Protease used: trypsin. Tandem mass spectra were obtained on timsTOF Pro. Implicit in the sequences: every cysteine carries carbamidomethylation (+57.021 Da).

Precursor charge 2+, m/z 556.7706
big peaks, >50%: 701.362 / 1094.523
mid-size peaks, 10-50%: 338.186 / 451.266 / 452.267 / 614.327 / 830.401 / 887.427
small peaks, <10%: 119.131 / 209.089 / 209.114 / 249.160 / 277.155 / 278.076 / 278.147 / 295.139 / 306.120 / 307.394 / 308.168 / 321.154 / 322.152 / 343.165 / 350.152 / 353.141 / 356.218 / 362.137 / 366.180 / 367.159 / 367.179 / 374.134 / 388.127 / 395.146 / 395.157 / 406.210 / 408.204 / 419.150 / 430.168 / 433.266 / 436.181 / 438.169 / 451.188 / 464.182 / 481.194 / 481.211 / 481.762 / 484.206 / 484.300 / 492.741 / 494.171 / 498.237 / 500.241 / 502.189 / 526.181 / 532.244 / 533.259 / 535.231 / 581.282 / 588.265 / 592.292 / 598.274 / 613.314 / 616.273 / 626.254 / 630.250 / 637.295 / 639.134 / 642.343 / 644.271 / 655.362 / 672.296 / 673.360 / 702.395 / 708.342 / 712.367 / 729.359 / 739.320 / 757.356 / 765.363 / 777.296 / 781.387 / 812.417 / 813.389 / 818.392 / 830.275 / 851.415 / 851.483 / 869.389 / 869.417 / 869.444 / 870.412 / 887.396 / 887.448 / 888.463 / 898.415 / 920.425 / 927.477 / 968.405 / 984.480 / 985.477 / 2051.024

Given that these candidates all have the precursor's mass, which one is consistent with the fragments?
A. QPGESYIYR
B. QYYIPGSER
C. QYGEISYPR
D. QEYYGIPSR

A, peptide QPGESYIYR. b and y ions that find a matching peak: 8 for A, 2 for B, 2 for C and 2 for D.

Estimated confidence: almost certain, 99%
Labelled peaks:
209.089: b2-NH3
249.160: int. YI-CO
277.155: int. YI
321.154: y2-NH3
338.186: y2
395.157: b4-NH3
451.266: y3
481.211: b5-H2O
492.741: y8^2
614.327: y4
644.271: b6-H2O
701.362: y5
757.356: b7-H2O
813.389: y6-NH3
830.401: y6
869.417: y7-H2O
870.412: y7-NH3
887.427: y7
920.425: b8-H2O
984.480: y8